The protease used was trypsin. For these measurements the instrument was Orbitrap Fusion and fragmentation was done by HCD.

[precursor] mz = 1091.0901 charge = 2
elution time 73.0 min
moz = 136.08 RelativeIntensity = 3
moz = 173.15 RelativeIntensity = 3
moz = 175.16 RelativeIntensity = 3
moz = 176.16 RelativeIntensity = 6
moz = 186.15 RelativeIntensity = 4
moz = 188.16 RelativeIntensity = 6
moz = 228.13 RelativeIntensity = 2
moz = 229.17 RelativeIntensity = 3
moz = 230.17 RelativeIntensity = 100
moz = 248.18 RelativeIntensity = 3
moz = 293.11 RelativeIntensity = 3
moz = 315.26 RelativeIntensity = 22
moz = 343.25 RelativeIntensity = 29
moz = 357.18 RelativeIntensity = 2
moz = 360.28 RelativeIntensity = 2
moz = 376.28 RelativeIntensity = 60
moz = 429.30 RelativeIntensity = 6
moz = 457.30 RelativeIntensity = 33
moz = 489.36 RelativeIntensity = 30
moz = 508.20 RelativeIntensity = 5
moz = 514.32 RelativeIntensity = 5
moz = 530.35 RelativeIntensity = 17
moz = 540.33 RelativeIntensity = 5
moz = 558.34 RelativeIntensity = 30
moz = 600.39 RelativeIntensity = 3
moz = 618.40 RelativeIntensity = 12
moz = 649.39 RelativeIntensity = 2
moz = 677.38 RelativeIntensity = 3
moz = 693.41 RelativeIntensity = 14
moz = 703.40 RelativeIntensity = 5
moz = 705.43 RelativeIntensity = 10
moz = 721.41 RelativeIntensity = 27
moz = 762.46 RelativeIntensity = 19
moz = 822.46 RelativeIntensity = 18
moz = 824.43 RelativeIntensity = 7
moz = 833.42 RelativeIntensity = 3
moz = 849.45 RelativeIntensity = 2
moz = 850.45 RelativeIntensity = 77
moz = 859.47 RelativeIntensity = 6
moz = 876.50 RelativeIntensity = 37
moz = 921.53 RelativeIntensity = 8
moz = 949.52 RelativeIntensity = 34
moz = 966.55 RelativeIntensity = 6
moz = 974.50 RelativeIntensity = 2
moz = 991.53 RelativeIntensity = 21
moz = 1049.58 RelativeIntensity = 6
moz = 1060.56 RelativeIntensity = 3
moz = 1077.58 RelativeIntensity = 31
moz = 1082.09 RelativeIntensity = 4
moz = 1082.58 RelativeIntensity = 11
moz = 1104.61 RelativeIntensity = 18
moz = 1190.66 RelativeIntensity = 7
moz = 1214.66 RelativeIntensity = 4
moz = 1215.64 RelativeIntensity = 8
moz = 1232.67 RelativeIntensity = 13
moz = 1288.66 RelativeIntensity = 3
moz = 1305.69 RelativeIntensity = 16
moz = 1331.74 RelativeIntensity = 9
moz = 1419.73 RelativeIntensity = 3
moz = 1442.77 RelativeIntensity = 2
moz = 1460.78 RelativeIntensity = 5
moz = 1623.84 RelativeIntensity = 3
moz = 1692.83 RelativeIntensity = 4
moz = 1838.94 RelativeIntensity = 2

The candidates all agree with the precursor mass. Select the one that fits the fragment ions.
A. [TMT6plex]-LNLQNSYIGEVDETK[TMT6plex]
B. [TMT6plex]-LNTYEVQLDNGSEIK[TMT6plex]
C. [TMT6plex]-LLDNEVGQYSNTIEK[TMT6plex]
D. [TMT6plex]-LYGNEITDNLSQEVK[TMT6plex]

Best fit: B
b and y ions that find a matching peak: 7 for A, 24 for B, 4 for C and 4 for D.

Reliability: near certain
Matched peaks:
mz,ion
376.28,y1
489.36,y2
618.40,y3
705.43,y4
762.46,y5
876.50,y6
991.53,y7
1104.61,y8
1232.67,y9
1331.74,y10
1460.78,y11
1623.84,y12
1838.94,y14
343.25,b1
457.30,b2
558.34,b3
721.41,b4
850.45,b5
949.52,b6
1077.58,b7
1190.66,b8
1305.69,b9
1419.73,b10
1692.83,b13
600.39,y3-18
859.47,y6-17
974.50,y7-17
1214.66,y9-18
1215.64,y9-17
1442.77,y11-18
540.33,b3-18
703.40,b4-18
833.42,b5-17
1060.56,b7-17
1288.66,b9-17
315.26,a1
429.30,a2
530.35,a3
693.41,a4
822.46,a5
921.53,a6
1049.58,a7
1082.09,precursor-18^2+
1082.58,precursor-17^2+
228.13,internal VQ
293.11,internal YE
357.18,internal EVQ
508.20,internal NTYE
136.08,imm. Y
230.17,whole tag